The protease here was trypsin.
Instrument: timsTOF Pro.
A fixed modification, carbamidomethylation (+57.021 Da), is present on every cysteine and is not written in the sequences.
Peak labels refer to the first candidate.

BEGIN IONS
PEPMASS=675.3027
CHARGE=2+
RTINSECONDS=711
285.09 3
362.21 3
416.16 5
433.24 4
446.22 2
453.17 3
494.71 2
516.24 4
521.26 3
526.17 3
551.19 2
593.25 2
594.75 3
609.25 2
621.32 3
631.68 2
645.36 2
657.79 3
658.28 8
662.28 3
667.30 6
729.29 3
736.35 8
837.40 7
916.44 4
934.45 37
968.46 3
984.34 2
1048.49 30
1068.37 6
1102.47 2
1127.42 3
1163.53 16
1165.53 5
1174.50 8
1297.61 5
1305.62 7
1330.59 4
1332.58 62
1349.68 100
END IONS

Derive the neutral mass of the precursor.
Applying (m/z − 1.00728) × 2 yields 1348.591 Da.

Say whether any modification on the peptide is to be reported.
No, none to report.

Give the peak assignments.
433.24 -> y4, 621.32 -> y6 +TS, 736.35 -> y7 +D, 837.40 -> y8 +T, 934.45 -> y9 +P, 1048.49 -> y10 +N, 1163.53 -> y11 +D, 416.16 -> b3 +WDN, 729.29 -> b6 +PTD, 916.44 -> y9-18, 516.24 -> y10-17^2+

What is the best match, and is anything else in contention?
WDNPTDTSANTK
How sure: confident, 99%
Alternative assignments: n/a

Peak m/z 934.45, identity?
Peak m/z 934.45 -> y9: the last 9 residues (PTDTSANTK), charge 1+.